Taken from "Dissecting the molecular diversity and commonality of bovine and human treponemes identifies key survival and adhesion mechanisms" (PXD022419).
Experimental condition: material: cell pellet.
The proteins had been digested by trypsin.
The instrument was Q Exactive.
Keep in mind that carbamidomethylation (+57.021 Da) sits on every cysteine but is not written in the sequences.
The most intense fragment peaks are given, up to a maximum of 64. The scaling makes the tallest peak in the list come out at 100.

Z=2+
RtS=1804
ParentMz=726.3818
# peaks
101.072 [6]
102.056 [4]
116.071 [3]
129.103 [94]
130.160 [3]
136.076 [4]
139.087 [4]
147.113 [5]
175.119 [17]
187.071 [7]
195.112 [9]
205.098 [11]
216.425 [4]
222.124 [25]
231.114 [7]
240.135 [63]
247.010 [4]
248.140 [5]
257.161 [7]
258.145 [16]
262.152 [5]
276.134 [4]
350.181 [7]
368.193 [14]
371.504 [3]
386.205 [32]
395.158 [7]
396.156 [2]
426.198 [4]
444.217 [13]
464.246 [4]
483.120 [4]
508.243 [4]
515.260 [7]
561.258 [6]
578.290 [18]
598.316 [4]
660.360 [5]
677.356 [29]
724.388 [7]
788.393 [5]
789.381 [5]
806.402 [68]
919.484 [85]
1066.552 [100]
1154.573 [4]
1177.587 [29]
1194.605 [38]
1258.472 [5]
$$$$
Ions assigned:
ion	m/z
immonium Q	101.072
a1	102.056
y1	175.119
b2-H2O	240.135
int. QF-CO	248.140
int. KQ	257.161
b2	258.145
y2	262.152
int. QF	276.134
b3-H2O	368.193
b3	386.205
y4	464.246
b4-H2O	515.260
y5-NH3	561.258
y5	578.290
y6	677.356
y7-H2O	788.393
y7-NH3	789.381
y7	806.402
y8	919.484
y9	1066.552
y10-NH3	1177.587
y10	1194.605
Plausible peptides:
#1 EKQFIEVNTTSR 0.99
Modified residues: none
Formula: C62H102N18O22
Error: +5.1 ppm
Share of listed intensity explained: 69%
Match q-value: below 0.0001
From protein: Protein HflC (HMPREF9195_02292, A0AA87NSV3)